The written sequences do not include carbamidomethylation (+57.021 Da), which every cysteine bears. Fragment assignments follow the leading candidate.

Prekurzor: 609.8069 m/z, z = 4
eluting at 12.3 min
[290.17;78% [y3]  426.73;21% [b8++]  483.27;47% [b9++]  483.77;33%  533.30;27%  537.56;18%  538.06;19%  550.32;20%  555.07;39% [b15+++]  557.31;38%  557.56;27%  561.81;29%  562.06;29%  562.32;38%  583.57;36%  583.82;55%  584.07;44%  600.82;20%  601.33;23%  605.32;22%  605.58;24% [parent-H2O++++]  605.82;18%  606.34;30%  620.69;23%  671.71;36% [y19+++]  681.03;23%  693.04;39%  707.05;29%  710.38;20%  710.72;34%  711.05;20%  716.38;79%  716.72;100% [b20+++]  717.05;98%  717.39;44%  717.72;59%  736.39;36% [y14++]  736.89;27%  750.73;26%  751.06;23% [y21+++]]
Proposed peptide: DATHAERAIPVSREEKPTSAPSS
How sure: good, 90%
PTMs: none
Chemical formula: C101H166N32O38
Mass error: -2.3 ppm
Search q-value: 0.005
Protein match: Alpha-crystallin A chain (CRYAA, P02489)
Position in protein: 151-173

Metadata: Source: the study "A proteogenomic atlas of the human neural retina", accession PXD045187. Derived from Homo sapiens. Recorded for this sample: material: neural retina; clinical group: healthy (no visual impairment). Proteins were subjected to digestion with chymotrypsin. The instrument was timsTOF Pro 2. Fragment tolerance: 0.5 m/z.